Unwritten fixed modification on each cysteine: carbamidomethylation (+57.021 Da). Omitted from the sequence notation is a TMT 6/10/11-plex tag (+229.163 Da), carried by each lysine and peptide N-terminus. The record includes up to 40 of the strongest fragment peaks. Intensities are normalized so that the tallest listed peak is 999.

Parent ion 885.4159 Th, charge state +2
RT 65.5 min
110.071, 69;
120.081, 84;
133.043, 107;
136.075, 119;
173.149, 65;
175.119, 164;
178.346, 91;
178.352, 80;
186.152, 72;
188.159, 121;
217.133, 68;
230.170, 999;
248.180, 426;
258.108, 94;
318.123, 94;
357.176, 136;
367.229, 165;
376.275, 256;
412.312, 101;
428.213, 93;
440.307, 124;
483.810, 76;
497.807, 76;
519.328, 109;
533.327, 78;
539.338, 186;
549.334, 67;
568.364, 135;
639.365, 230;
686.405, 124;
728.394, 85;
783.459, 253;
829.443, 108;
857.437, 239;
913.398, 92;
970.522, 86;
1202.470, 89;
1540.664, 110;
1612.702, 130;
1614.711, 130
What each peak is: 120.081 Imm-F; 133.043 Imm-C(cam); 175.119 y1+; 230.170 intact tag; 318.123 y2-NH3+; 412.312 a2+; 440.307 b2+; 568.364 b3+; 728.394 b4+; 829.443 a5+; 857.437 b5+; 913.398 y7+; 970.522 b6+; 1202.470 y9+
Peptide candidates: {"PLQCEICGFTCR": "confident"}
Mods: only the fixed ones
Precursor error: -5.0 ppm
Intensity explained: 42%
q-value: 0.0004
Stretches of unproven order: P1-L2, C7-C11

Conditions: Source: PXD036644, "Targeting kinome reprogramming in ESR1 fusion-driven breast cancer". Species in the dataset: Homo sapiens and Mus musculus. The sample: material: patient-derived xenograft tumor; clinical group: ER-positive breast cancer; fraction: 04. The digestion used trypsin. The instrument was LTQ Orbitrap, and the fragmentation method was HCD.